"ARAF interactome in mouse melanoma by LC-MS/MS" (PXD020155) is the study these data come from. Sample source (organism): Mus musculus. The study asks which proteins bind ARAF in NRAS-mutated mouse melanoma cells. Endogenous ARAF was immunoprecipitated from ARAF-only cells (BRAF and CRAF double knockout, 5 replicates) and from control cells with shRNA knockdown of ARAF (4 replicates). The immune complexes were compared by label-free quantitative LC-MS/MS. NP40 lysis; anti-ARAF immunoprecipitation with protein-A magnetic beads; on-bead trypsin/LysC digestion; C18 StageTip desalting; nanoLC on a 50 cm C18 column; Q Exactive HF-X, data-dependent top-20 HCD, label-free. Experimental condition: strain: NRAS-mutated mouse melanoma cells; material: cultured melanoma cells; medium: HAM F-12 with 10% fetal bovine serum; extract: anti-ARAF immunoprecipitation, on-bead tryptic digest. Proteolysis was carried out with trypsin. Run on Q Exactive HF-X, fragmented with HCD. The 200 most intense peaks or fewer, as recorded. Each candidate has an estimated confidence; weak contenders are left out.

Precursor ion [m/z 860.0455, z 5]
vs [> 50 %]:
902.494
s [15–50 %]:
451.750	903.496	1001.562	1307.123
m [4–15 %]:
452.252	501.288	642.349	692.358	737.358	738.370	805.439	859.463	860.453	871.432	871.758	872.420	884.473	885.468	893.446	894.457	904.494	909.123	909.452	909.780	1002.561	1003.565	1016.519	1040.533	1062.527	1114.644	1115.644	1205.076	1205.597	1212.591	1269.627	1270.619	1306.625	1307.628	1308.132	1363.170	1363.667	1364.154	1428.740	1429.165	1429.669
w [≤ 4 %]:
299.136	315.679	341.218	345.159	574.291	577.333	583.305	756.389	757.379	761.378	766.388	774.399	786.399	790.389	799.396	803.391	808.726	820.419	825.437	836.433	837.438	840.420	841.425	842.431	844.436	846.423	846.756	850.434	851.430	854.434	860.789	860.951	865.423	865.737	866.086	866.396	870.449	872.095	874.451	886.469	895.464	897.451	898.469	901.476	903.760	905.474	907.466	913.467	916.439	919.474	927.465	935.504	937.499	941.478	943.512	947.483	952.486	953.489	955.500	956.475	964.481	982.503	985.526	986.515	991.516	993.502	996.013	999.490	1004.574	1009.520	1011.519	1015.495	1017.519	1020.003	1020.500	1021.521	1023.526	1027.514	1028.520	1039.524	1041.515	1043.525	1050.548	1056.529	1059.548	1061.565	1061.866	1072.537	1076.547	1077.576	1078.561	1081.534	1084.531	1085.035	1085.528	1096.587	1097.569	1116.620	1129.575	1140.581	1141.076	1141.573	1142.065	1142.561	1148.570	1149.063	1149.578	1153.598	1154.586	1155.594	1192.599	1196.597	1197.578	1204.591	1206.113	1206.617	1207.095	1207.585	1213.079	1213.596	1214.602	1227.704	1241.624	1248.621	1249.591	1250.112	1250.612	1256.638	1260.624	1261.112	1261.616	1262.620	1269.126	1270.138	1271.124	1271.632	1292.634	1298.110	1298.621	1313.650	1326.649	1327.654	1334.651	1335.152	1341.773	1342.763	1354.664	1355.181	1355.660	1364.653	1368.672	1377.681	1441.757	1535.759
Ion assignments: {"299.136": "b3-H2O", "341.218": "int LVQ", "345.159": "int MVN", "451.750": "y8++", "452.252": "y8++ M+1", "501.288": "y9++", "577.333": "y5", "642.349": "int PLDTSK", "692.358": "y6", "786.399": "b7", "805.439": "y7", "871.432": "b23+++", "871.758": "b23+++ M+1", "872.095": "b23+++ M+2", "884.473": "y8-H2O", "885.468": "y8-NH3", "886.469": "y8-NH3 M+1", "902.494": "y8", "903.496": "y8 M+1", "904.494": "y8 M+2", "909.123": "b24+++", "909.452": "b24+++ M+1", "909.780": "b24+++ M+2", "1001.562": "y9", "1002.561": "y9 M+1", "1003.565": "y9 M+2", "1004.574": "y9 M+3", "1015.495": "b18++", "1077.576": "y19++", "1114.644": "y10", "1115.644": "y10 M+1", "1205.076": "b21-H2O++", "1249.591": "b22++", "1298.110": "b23-NH3++", "1298.621": "b23-NH3++ M+1", "1306.625": "b23++", "1307.123": "b23++ M+1", "1307.628": "b23++ M+2", "1308.132": "b23++ M+3", "1341.773": "y12", "1354.664": "b24-NH3++", "1363.170": "b24++", "1363.667": "b24++ M+1", "1441.757": "y26-H2O++"}
Interpretation: STQQELVQHEESTVFSQAIHFANLMVNLLVPLDTSKNK
Probability correct: 90%
PTMs: none; Chemical formula: C189H303N51O61S; Monoisotopic mass: 4295.1896 Da; Precursor mass error: +0.3 ppm; Explained intensity: 47%; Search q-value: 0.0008; Source protein: Myotubularin-related protein 13 (Sbf2, E9PXF8); Organism: Mus musculus; Precursor neutral mass: 4295.191 Da; Residues whose order the peaks leave open: S1-V7, Q8-A18, H20-A22, M25-V26, N27-L28, T34-K38